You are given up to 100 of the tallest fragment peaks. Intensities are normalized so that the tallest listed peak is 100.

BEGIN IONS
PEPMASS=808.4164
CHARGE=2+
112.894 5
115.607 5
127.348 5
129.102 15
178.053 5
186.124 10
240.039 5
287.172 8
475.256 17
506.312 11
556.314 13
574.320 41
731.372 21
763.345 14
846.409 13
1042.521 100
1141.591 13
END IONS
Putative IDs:
* TSTGKVPVN[Deamidated]ATPESAR (prob. 90%)
Modifications: deamidation on N9; Molecular formula: C67H114N20O26; Calculated monoisotopic mass: 1614.8213 Da; Precursor mass error: -1.9 ppm; Share of listed intensity explained: 79%; Cleavages seen: 4 of 15; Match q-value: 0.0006; Order not shown by the fragments: T1-K5, P7-V8, A10-R16
Interpreted peaks: internal GK = 186.124 | internal TGK = 287.172 | b5 = 475.256 | b6-H2O = 556.314 | b6 = 574.320 | y7 = 731.372 | y8 = 846.409 | y10 = 1042.521 | y11 = 1141.591

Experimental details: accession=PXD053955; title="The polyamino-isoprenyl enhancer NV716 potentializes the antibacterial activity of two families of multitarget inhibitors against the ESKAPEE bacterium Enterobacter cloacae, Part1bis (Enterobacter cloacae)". Species sampled: Enterobacter cloacae. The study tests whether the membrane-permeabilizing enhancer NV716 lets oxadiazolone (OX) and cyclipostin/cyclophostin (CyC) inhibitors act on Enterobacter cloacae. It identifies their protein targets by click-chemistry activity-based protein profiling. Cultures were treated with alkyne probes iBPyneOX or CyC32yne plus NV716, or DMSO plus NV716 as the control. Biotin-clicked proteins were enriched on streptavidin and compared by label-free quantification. Experimental condition: strain: ATCC 23355; material: cell lysate; extract: streptavidin enrichment of click-labelled proteins. The digestion used trypsin. Spectrometer: Q Exactive Plus. Note that fragments of known charge are reported as if singly charged.